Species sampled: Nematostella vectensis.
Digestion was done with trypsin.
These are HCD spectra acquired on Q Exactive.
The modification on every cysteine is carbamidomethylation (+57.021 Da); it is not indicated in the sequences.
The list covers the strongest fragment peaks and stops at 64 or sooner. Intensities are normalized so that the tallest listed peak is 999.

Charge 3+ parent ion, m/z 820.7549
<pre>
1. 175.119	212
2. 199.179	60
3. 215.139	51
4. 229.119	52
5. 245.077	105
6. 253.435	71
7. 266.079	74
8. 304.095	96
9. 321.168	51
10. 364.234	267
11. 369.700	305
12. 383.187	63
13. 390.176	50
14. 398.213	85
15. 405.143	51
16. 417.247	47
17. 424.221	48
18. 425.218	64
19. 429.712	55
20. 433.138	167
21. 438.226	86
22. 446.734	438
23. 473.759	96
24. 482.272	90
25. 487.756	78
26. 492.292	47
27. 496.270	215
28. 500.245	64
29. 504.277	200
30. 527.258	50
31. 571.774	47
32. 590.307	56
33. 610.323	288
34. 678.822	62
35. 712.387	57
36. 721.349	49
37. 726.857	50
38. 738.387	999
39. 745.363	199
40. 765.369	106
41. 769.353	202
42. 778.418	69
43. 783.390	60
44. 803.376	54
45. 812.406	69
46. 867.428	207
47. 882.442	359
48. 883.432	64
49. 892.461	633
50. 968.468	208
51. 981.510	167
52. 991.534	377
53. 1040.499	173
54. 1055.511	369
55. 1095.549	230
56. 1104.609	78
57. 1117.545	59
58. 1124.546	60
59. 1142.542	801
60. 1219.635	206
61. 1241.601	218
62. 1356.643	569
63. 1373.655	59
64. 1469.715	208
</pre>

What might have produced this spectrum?
ILHQTANNVIDVSSTEPHSLER
Reliability: 99%
Next best: none

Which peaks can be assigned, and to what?
y6 at 738.387; y10 at 1142.542; b8 at 892.461; y12 at 1356.643; b8^2 at 446.734; b9 at 991.534; y9 at 1055.511; y6^2 at 369.700; b11^2 at 610.323; b3 at 364.234; y11 at 1241.601; b9^2 at 496.270; y1 at 175.119; y13 at 1469.715; y8 at 968.468; y7 at 867.428; b11 at 1219.635; y4 at 504.277; y20^3 at 745.363; y19-NH3^2 at 1040.499; b8-NH3^2 at 438.226; b9-NH3^2 at 487.756; b10 at 1104.609; b7 at 778.418; y7-H2O^2 at 425.218; y12^2 at 678.822; y10-H2O at 1124.546; a2 at 199.179; y20^2 at 1117.545; internal-ID at 229.119; y5^2 at 321.168; y13-NH3^2 at 726.857; b4 at 492.292; y3 at 417.247; y10^2 at 571.774